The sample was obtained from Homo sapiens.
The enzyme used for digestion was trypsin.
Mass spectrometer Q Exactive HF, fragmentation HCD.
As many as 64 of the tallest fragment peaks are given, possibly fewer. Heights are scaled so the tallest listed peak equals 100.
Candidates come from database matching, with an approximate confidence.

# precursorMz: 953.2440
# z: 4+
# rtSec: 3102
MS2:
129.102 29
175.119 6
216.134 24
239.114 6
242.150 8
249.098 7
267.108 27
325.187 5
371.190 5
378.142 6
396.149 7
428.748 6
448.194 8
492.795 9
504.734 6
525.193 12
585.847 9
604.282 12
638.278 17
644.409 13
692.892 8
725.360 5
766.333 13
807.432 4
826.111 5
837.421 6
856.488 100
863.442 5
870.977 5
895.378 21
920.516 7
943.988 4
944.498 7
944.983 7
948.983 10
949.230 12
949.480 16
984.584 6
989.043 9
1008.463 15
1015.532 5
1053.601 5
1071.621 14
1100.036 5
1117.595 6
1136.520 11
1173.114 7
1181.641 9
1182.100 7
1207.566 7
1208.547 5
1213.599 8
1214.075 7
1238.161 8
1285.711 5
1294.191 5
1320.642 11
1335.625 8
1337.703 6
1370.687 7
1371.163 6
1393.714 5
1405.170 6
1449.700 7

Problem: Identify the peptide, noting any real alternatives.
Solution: {"HEEEIQELQAQIQEQHVQIDVDVSKPDLTAALR": "very strong"}

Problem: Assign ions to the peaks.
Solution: y1 (175.119), int(SK) (216.134), a2 (239.114), int(IQ) (242.150), b2-H2O (249.098), b2 (267.108), int(EIQ) (371.190), b3-H2O (378.142), b3 (396.149), y8²⁺ (428.748), b7²⁺ (448.194), y9²⁺ (492.795), b8²⁺ (504.734), b4 (525.193), y11²⁺ (585.847), b10²⁺ (604.282), b5 (638.278), y6 (644.409), y13²⁺ (692.892), b6 (766.333), y8 (856.488), y16²⁺ (870.977), b7 (895.378), y17²⁺ (920.516), precursor-NH3⁴⁺ (948.983), precursor-NH3⁴⁺+i (949.230), precursor-NH3⁴⁺+2i (949.480), y9 (984.584), y18²⁺ (989.043), b8 (1008.463), y27³⁺ (1015.532), y10-H2O (1053.601), y10 (1071.621), y20²⁺ (1117.595), b9 (1136.520), y21-NH3²⁺ (1173.114), b10 (1207.566), y22²⁺ (1238.161), y12 (1285.711), b22²⁺ (1320.642), b11 (1335.625), y24²⁺ (1337.703), b24-NH3²⁺ (1405.170)

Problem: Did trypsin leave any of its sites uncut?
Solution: No missed cleavages.